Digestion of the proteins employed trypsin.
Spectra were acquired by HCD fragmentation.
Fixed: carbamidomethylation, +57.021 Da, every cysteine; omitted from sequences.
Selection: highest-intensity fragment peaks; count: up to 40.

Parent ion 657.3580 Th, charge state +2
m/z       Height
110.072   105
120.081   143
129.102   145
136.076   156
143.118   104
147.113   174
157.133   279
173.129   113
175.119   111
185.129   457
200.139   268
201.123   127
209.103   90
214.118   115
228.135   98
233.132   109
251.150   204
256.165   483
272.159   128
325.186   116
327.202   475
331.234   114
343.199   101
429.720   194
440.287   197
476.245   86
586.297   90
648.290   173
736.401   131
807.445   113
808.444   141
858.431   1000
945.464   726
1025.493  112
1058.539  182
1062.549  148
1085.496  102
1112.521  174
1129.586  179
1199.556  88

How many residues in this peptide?
It contains 13 residues.

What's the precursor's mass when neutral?
1312.701 Da, obtained as 2 × (m/z − 1.00728).

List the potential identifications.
{"ALALSPIGTEGER": "confident, 99%"}

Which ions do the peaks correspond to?
157.13 (a2); 173.13 (internal LS-CO); 175.12 (y1); 185.13 (b2); 201.12 (internal LS); 256.17 (b3); 272.16 (internal ALS); 429.72 (y8++); 648.29 (y6); 858.43 (y8); 945.46 (y9); 1058.54 (y10); 1129.59 (y11)

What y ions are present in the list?
y1, y6, y8, y9, y10 and y11.

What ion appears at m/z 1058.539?
The peak at m/z 1058.539 is the ion y10, which here means the last 10 residues (LSPIGTEGER), charge 1+.